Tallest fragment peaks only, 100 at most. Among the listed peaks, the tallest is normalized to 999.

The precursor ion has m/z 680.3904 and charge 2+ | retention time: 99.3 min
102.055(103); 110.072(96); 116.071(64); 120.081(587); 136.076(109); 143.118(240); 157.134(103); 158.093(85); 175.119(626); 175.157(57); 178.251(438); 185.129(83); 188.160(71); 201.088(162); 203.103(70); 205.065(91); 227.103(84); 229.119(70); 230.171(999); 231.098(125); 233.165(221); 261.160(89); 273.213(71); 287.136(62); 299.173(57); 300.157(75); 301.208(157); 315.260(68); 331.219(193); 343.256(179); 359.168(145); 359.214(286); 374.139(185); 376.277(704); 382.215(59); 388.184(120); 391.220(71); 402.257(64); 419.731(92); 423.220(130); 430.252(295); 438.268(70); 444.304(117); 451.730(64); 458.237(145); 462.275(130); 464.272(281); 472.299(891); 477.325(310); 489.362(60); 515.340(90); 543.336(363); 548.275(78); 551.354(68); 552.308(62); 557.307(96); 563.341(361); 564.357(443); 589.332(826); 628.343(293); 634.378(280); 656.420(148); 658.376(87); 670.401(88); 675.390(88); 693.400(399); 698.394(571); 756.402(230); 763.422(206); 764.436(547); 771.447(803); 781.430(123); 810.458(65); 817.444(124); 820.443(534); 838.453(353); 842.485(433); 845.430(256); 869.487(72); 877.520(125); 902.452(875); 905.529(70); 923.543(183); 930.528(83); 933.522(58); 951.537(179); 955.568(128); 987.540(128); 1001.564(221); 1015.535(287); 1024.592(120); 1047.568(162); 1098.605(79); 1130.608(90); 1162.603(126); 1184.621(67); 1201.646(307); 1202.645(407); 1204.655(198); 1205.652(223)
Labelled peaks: 102.055 is imm(E); 158.093 is y1-NH3; 175.119 is y1; 230.171 is tag ion; 287.136 is y2-NH3; 300.157 is internal LDA; 331.219 is a1; 359.214 is b1; 388.184 is y3-NH3; 402.257 is a2; 430.252 is b2; 515.340 is a3; 543.336 is b3; 589.332 is y5; 656.420 is b4; 771.447 is b5; 817.444 is y7; 842.485 is b6; 930.528 is y8; 955.568 is b7; 1001.564 is y9
Leading candidate: (+229.16)-EALLDALTER
Confidence: 0.99
Molecular formula: C56[13C]4H103N14[15N]O20 | Intensity explained: 28% | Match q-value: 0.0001 | Organism: Desulfitobacterium hafniense | Neutral mass: 1358.766 Da

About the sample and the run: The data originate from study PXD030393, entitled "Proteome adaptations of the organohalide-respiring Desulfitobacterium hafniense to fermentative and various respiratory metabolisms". Sample from Desulfitobacterium hafniense DCB-2. Sample details: strain: DCB-2; material: cells; extract: OFF-Gel peptide fraction; fraction: 01. enzyme=trypsin. Mass spectrometer Orbitrap Fusion Lumos, fragmentation HCD.